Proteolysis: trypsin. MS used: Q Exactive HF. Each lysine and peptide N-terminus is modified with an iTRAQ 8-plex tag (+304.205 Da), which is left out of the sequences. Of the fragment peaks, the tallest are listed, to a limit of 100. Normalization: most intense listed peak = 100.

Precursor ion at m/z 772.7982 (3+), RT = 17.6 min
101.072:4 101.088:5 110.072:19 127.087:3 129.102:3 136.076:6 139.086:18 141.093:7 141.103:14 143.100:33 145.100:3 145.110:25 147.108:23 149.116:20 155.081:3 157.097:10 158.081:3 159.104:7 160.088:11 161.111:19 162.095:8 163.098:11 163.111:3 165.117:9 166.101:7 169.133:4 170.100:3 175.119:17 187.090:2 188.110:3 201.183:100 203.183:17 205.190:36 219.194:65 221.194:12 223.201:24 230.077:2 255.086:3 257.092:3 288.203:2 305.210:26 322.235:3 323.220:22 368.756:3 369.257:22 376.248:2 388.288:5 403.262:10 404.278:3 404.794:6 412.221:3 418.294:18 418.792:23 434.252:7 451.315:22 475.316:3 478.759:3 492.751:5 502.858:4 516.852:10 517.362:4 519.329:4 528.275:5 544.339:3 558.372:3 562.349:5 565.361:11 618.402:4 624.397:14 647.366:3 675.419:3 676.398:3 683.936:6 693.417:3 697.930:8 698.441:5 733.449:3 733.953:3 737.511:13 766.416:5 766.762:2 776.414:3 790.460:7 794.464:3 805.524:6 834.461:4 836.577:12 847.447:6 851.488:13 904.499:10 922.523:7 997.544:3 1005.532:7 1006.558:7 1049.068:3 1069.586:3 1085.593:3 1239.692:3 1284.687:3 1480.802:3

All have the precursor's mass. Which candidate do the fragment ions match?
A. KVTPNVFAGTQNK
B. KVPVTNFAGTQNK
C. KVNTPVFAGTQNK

The answer is B.

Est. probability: 99%
Interpreted peaks:
305.210  cleaved tag
418.792  b(2)++
369.257  b(1)++
451.315  y(1)
624.397  b(6)++
737.511  b(1)
851.488  y(5)
836.577  b(2)
565.361  y(2)
516.852  b(4)++
697.930  b(7)++
922.523  y(6)
101.072  imm. Q
834.461  y(5)-NH3
693.417  y(3)
794.464  y(4)
1284.687  y(9)
733.953  b(8)++ isotope
676.398  y(3)-NH3
1480.802  y(11)
1069.586  y(7)
733.449  b(8)++
558.372  b(5)-H2O++